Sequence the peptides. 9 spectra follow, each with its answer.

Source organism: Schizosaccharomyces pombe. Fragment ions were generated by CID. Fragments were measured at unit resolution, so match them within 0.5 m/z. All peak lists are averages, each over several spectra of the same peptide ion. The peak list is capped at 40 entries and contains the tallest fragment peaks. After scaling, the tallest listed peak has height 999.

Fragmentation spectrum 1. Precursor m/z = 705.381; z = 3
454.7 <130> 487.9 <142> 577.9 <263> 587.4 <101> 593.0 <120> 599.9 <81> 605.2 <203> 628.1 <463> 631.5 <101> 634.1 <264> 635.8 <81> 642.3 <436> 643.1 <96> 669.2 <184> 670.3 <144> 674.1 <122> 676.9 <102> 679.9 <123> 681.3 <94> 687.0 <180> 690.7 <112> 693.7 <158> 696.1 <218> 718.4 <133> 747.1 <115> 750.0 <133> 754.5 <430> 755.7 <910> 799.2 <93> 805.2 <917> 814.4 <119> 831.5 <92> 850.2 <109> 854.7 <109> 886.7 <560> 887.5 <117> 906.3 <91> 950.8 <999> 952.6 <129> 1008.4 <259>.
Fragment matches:
577.9,y(10)++
605.2,b(5)
642.3,y(11)++
681.3,b(11)++
718.4,b(6)
755.7,y(13)++
805.2,y(14)++
814.4,b(7)-NH3
831.5,b(7)
854.7,y(8)
886.7,y(15)++
950.8,y(16)++
1008.4,y(17)++
Candidate: VDQYVLIENWTSLVGHLK
Confidence in the match: 99%
Alternatives: none close
Modifications: none | Monoisotopic mass: 2113.1208 Da | Bond coverage: 10 of 17

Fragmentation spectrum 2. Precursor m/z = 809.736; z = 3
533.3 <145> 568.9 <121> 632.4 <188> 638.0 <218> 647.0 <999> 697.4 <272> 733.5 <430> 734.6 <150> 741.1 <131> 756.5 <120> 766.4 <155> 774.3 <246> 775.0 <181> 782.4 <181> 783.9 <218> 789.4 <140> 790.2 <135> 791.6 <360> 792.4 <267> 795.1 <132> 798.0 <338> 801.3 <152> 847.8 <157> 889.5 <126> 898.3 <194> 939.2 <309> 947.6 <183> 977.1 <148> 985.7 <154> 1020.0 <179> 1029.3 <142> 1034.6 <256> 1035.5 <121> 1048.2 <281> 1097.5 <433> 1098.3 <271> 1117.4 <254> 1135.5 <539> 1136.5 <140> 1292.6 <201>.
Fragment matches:
533.3,y(5)
632.4,y(6)
638.0,y(12)-H2O++
647.0,y(12)++
697.4,y(13)++
733.5,y(7)
734.6,y(7) 13C
741.1,b(15)++
789.4,b(16)-H2O++
791.6,b(8)
889.5,b(18)-H2O++
939.2,b(19)-H2O++
947.6,y(9)
985.7,y(19)++
1029.3,y(20)++
1034.6,b(11)
1035.5,b(11) 13C
1048.2,b(21)++
1097.5,b(22)++
1135.5,b(12)
1136.5,b(12) 13C
1292.6,y(12)
Candidate: VSALSGFEGDATPFTDVTVEAVSK
Confidence in the match: 90%
Alternatives: none close
Modifications: none | Monoisotopic mass: 2426.1853 Da | Bond coverage: 11 of 23

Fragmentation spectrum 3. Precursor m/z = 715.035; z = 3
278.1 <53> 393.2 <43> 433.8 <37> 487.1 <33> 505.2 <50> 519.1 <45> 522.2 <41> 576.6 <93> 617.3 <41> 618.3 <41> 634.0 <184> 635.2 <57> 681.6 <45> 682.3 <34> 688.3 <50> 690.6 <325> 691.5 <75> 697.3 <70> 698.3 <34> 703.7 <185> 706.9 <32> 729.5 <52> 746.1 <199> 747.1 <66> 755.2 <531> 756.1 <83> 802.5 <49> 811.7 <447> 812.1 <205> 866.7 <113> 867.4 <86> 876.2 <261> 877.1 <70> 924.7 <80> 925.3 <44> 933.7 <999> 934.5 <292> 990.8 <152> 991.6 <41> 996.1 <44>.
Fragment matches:
278.1,b(2)
393.2,b(3)
433.8,y(8)++
505.2,b(4)-NH3
519.1,y(10)++
522.2,b(4)
576.6,y(11)++
618.3,b(5)-NH3
634.0,y(12)++
690.6,y(13)++
729.5,y(7)
746.1,y(14)-H2O++ or b(6)-H2O
755.2,y(14)++
811.7,y(15)++
866.7,y(8)
867.4,y(16)-H2O++ or y(16)-NH3++
876.2,y(16)++
933.7,y(17)++
990.8,y(18)++
Candidate: YNDELELDDAVHTAILALK
Confidence in the match: 99%
Alternatives: none close
Modifications: none | Monoisotopic mass: 2142.0845 Da | Bond coverage: 11 of 18

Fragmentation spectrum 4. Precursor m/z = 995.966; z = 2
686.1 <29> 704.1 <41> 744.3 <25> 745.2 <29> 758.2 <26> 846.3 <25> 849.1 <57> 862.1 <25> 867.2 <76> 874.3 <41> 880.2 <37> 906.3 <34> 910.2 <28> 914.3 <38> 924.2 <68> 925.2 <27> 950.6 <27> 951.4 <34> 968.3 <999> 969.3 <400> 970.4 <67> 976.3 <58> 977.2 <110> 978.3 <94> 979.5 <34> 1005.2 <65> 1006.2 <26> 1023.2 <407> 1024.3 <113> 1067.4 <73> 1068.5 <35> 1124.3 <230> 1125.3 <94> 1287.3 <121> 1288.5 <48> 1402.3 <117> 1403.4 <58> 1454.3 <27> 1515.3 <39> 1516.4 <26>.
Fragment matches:
686.1,b(6)-H2O
704.1,b(6)
758.2,y(14)++
849.1,b(7)-H2O
867.2,b(7)
906.3,b(8)-H2O
924.2,b(8)
925.2,b(8) 13C
968.3,y(9)
969.3,y(9) 13C
1005.2,b(9)-H2O
1006.2,b(9)-H2O 13C
1023.2,b(9)
1024.3,b(9) 13C
1067.4,y(10)
1068.5,y(10) 13C
1124.3,y(11)
1125.3,y(11) 13C
1287.3,y(12)
1288.5,y(12) 13C
1402.3,y(13)
1403.4,y(13) 13C
1454.3,b(13)
Candidate: TC[Carbamidomethyl]TLLDYGVPNGYTSMAK
Confidence in the match: 90%
Alternatives: none close
Modifications: carbamidomethylation on C2 | Monoisotopic mass: 1989.9176 Da | Bond coverage: 7 of 17

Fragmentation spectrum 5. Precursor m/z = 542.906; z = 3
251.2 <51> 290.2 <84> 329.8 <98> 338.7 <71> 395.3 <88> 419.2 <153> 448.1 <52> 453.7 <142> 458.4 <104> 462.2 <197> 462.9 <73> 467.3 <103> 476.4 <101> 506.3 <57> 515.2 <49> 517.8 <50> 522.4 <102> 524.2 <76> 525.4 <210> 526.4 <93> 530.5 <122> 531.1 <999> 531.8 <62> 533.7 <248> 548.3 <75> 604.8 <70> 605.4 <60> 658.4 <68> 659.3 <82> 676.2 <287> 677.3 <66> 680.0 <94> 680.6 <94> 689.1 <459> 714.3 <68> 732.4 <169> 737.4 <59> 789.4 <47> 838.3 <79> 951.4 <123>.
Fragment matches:
251.2,b(2)
290.2,y(2)
338.7,y(5)++
395.3,y(6)++
419.2,y(3)
467.3,b(8)-H2O++
476.4,b(8)++
531.1,b(9)-H2O++ or y(4)-NH3
548.3,y(4)
604.8,b(10)++
659.3,y(5)-NH3
676.2,y(5)
677.3,y(5) 13C
680.0,y(11)-H2O++
689.1,y(11)++
732.4,y(12)++
789.4,y(6)
838.3,b(7)
951.4,b(8)
Candidate: YSTSHDFLQEEDR
Confidence in the match: 99%
Alternatives: none close
Modifications: none | Monoisotopic mass: 1625.6958 Da | Bond coverage: 7 of 12

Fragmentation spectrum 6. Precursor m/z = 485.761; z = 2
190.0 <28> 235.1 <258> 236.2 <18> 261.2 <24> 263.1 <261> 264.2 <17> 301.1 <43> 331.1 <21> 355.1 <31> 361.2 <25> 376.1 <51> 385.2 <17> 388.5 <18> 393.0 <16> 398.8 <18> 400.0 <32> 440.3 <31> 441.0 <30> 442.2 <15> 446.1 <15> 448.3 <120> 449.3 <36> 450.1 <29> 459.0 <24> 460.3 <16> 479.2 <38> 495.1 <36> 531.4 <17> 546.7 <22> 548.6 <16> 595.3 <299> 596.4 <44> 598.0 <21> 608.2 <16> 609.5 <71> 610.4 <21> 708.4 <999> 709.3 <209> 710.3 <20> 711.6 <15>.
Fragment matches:
235.1,a(2)
263.1,b(2)
361.2,y(2)
376.1,b(3)
448.3,y(3)
449.3,y(3) 13C
595.3,y(4)
596.4,y(4) 13C
708.4,y(5)
709.3,y(5) 13C
Candidate: YVLFSWR
Confidence in the match: 95%
Alternatives: none close
Modifications: none | Monoisotopic mass: 969.5072 Da | Bond coverage: 4 of 6

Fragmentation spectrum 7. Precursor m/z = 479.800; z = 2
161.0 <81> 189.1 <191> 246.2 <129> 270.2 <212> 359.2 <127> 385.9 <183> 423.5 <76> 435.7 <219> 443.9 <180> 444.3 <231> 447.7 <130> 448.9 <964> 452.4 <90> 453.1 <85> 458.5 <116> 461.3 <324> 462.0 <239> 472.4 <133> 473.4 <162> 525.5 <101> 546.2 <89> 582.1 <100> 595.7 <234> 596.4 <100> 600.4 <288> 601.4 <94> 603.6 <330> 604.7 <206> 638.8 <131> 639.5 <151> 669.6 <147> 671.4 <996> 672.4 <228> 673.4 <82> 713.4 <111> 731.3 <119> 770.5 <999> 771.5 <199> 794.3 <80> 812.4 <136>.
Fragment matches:
161.0,a(2)
189.1,b(2)
246.2,y(2)
270.2,b(3)-H2O
359.2,b(4) or y(3)
385.9,y(7)++
472.4,y(4)
600.4,y(5)
601.4,y(5) 13C
671.4,y(6)
672.4,y(6) 13C
713.4,b(7)
770.5,y(7)
771.5,y(7) 13C
812.4,b(8)
Candidate: TSVAQLIVK
Confidence in the match: 99%
Alternatives: none close
Modifications: none | Monoisotopic mass: 957.5859 Da | Bond coverage: 6 of 8

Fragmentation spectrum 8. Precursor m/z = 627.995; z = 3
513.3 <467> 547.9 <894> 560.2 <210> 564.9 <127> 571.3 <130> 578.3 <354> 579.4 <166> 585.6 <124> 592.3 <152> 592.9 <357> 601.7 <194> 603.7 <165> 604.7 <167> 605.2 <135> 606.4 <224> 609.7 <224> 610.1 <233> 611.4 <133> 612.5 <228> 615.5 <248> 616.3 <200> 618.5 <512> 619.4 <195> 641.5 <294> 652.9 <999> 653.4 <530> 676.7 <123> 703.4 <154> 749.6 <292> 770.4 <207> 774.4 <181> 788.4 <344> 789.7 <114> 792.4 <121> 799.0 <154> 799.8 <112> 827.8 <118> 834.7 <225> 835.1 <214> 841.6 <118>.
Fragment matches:
513.3,y(4)
547.9,y(9)++
564.9,b(10)++
578.3,b(5)
579.4,b(5) 13C
604.7,y(10)++
641.5,y(5)
652.9,y(11)++
703.4,y(12)++
770.4,b(7)-H2O
788.4,b(7)
834.7,y(14)++
Candidate: VDDFTPLPNEIQPIQR
Confidence in the match: 90%
Alternatives: none close
Modifications: none | Monoisotopic mass: 1880.9632 Da | Bond coverage: 8 of 15

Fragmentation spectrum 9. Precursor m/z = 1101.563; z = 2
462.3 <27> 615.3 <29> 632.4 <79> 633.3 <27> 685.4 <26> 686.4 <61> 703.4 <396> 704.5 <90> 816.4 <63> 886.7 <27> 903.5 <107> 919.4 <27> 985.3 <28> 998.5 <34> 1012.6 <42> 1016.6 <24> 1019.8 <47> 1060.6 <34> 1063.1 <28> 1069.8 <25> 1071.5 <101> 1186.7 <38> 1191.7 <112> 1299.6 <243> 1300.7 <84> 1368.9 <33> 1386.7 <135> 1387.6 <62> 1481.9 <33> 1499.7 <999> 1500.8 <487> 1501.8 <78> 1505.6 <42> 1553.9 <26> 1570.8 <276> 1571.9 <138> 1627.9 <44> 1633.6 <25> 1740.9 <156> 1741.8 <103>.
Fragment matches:
462.3,y(4)
615.3,y(6)-NH3
632.4,y(6)
633.3,y(6) 13C
685.4,y(7)-H2O
686.4,y(7)-NH3
703.4,y(7)
704.5,y(7) 13C
816.4,y(8)
903.5,y(9)
998.5,y(10)-H2O
1016.6,y(10)
1071.5,b(9)
1186.7,b(10)
1299.6,b(11)
1300.7,b(11) 13C
1386.7,b(12)
1387.6,b(12) 13C
1481.9,b(13)-H2O
1499.7,b(13)
1500.8,b(13) 13C
1505.6,y(14)
1553.9,b(14)-NH3
1570.8,b(14)
1571.9,b(14) 13C
1627.9,b(15)
1633.6,y(15)
1740.9,b(16)
1741.8,b(16) 13C
Candidate: VEQVLQSMRDLSIAGLNNSQ
Confidence in the match: 99%
Alternatives: none close
Modifications: none | Monoisotopic mass: 2201.1110 Da | Bond coverage: 10 of 19